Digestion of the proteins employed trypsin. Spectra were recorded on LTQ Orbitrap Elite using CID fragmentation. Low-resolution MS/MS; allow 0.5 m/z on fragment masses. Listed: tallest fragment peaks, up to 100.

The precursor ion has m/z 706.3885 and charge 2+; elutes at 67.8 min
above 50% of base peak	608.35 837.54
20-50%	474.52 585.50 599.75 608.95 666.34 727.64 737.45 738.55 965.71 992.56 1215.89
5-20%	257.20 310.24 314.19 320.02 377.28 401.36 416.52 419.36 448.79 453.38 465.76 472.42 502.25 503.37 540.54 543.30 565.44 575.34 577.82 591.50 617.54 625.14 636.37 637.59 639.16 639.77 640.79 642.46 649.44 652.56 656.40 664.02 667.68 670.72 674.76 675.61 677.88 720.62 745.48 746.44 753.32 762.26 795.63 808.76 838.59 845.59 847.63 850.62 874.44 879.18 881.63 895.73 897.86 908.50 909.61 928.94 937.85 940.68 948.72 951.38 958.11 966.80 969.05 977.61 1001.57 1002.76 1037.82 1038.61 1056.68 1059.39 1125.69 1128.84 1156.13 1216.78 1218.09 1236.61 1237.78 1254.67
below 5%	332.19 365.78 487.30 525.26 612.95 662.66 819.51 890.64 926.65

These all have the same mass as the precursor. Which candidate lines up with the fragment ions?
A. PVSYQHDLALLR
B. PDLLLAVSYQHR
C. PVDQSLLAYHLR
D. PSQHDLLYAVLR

A fits best. b and y ions matched to peaks: 12 for A, 2 for B, 5 for C and 4 for D.

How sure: very high
Annotation: y3 (401.36), a4 or y7++ (419.36), y4 (472.42), y8-H2O++ (474.52), b5 (575.34), y5 (585.50), y10++ (608.35), y7-H2O (819.51), y7 (837.54), y7 13C (838.59), b8 (940.68), y8 (965.71), y8 13C (966.80), y9 (1128.84), b11 (1237.78)